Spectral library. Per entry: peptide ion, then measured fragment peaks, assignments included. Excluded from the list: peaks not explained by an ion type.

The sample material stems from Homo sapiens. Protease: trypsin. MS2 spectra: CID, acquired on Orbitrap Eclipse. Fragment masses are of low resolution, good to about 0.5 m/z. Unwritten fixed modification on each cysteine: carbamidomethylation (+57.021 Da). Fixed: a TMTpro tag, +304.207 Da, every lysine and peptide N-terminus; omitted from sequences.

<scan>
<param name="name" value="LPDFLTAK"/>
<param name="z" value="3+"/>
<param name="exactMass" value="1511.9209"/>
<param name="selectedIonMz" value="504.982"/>
<MZ>312.28 368.86 389.27 433.35 445.87 451.34 452.37 487.32 496.40 499.02 531.92 623.42 624.43 630.39 631.41 777.44 778.46 890.57 891.60</MZ>
<abundance>21 4 7 26 62 100 14 65 67 63 25 30 5 15 3 22 6 12 3</abundance>
<ann>"y3^2" "y4^2" "b4^2" "y1-H2O or y5-H2O^2" "b5^2" "y1" "y1+i" "a2" "b6^2" "p-H2O^3" "b7^2" "y3" "y3+i" "b3" "b3+i" "b4" "b4+i" "b5" "b5+i"</ann>
</scan>
Assignment confidence: near certain, 99%

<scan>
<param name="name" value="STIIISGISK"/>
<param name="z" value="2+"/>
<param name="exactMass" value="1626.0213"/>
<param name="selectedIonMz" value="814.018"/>
<MZ>392.26 451.26 475.29 493.28 538.35 539.36 578.41 588.38 606.40 607.40 651.35 708.48 709.44 719.47 720.49 795.59 796.50 804.88 832.57 833.53 901.57 908.58 909.53 919.60 920.52 958.60 976.60 1021.68 1022.64 1061.66 1089.67 1090.63 1134.74 1135.78 1176.72 1177.72 1235.74 1236.73</MZ>
<abundance>12 26 6 19 59 7 11 11 53 6 15 46 7 92 12 100 22 14 51 12 6 66 15 31 6 10 19 49 13 5 43 11 16 4 19 7 18 6</abundance>
<ann>"b1" "y1" "b2-H2O" "b2" "y2" "y2+i" "a3" "b3-H2O" "b3" "b3+i" "y3" "y4" "y4+i" "b4" "b4+i" "y5" "y5+i" "p-H2O^2" "b5" "b5+i" "b6-H2O" "y6" "y6+i" "b6" "b6+i" "b7-H2O" "b7" "y7" "y7+i" "a8" "b8" "b8+i" "y8" "y8+i" "b9" "b9+i" "y9" "y9+i"</ann>
</scan>
Assignment confidence: near certain, 99%

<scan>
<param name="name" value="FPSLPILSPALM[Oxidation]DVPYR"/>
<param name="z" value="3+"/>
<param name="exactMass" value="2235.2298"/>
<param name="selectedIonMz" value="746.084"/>
<MZ>435.22 436.27 534.33 536.97 539.39 580.53 582.94 636.39 639.54 664.52 721.41 794.66 796.32 844.32 852.23 901.73 959.60 960.54 1072.67 1073.65 1077.59 1078.59 1159.73 1160.75 1164.55 1165.54</MZ>
<abundance>82 18 6 43 37 54 17 9 9 7 24 14 9 11 12 100 15 7 21 9 49 28 22 11 26 14</abundance>
<ann>"y3" "y3+i" "y4" "b7^2" "y9^2" "b8^2" "y10^2" "b3" "y11^2" "b10^2" "a4 or b11^2" "b12^2" "y6" "y15^2" "b13^2" "b14^2" "b6" "b6+i" "b7" "b7+i" "y9" "y9+i" "b8" "b8+i" "y10" "y10+i"</ann>
</scan>
Assignment confidence: near certain, 99%

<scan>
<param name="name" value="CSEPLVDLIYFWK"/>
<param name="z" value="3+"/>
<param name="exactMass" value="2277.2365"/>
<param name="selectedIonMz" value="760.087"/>
<MZ>451.30 452.29 553.33 609.92 619.38 637.36 638.38 666.52 681.25 682.18 742.30 748.08 784.41 785.40 821.58 891.41 914.67 947.46 948.48 1105.52 1218.48 1331.63 1332.66</MZ>
<abundance>49 8 8 44 2 59 17 100 4 2 11 62 24 10 96 3 39 22 10 3 2 3 3</abundance>
<ann>"y1" "y1+i" "b7^2" "b8^2" "y2-H2O" "y2" "y2+i" "b9^2" "b3" "b3+i" "y9-H2O^2 or y9-NH3^2" "b10^2" "y3" "y3+i" "b11^2" "b5" "b12^2" "y4" "y4+i" "b7" "b8" "b9" "b9+i"</ann>
</scan>
Assignment confidence: near certain, 99%